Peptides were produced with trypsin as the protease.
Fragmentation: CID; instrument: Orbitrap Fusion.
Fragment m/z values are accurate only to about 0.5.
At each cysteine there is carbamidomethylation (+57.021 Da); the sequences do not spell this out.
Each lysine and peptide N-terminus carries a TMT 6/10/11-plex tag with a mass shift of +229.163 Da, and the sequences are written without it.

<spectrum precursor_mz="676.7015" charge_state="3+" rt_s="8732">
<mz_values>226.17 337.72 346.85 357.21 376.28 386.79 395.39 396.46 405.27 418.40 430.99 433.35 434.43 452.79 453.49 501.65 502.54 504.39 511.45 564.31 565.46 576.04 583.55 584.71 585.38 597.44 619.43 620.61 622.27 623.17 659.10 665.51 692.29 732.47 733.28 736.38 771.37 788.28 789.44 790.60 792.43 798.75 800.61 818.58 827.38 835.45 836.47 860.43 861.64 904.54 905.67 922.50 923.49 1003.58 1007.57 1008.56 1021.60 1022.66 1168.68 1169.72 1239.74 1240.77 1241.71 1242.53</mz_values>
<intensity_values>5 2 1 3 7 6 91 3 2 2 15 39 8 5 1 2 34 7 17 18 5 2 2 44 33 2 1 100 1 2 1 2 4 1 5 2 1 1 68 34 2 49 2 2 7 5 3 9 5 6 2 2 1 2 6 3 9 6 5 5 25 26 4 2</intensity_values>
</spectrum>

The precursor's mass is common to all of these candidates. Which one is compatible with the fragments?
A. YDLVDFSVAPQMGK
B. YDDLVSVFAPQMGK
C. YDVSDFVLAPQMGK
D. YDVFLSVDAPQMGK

Option B. b and y ions with a match: 14 for A, 20 for B, 12 for C and 12 for D.

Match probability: 99%
Interpreted peaks: {"y1": 376.28, "y5++": 395.39, "y6++": 430.99, "y2": 433.35, "y2 M+1": 434.43, "b7-H2O++": 502.54, "y7++": 504.39, "b7++": 511.45, "y3": 564.31, "y3 M+1": 565.46, "b8++": 584.71, "y9++": 597.44, "b9++": 620.61, "y4": 692.29, "b4": 736.38, "y5": 789.44, "y5 M+1": 790.60, "b12++": 798.75, "b5": 835.45, "b5 M+1": 836.47, "y6": 860.43, "b6-H2O": 904.54, "b6-H2O M+1": 905.67, "b6": 922.50, "b6 M+1": 923.49, "b7-H2O": 1003.58, "y7": 1007.57, "y7 M+1": 1008.56, "b7": 1021.60, "b7 M+1": 1022.66, "b8": 1168.68, "b8 M+1": 1169.72, "b9": 1239.74}